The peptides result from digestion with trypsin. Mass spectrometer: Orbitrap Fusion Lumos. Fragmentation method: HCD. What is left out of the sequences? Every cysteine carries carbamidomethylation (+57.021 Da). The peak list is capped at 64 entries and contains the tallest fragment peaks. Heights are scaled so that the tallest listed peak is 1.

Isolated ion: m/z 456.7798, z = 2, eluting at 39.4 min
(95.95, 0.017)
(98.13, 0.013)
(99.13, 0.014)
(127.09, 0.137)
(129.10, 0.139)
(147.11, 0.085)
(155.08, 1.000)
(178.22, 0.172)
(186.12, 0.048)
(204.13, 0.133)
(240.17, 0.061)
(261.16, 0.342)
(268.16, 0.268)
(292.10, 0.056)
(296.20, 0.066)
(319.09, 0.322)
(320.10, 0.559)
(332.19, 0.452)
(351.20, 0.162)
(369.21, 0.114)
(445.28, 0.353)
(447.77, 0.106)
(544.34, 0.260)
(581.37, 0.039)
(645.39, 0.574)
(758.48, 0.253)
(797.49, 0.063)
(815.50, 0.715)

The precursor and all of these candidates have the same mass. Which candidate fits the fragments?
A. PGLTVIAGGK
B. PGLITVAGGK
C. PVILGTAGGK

Option A.

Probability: 0.99
Fragment matches: a2 at 127.09, y1-H2O at 129.10, y1 at 147.11, b2 at 155.08, y2-H2O at 186.12, y2 at 204.13, a3 at 240.17, y3 at 261.16, b3 at 268.16, y4 at 332.19, b4-H2O at 351.20, b4 at 369.21, y5 at 445.28, precursor-H2O^2 at 447.77, y6 at 544.34, b6 at 581.37, y7 at 645.39, y8 at 758.48, y9-H2O at 797.49, y9 at 815.50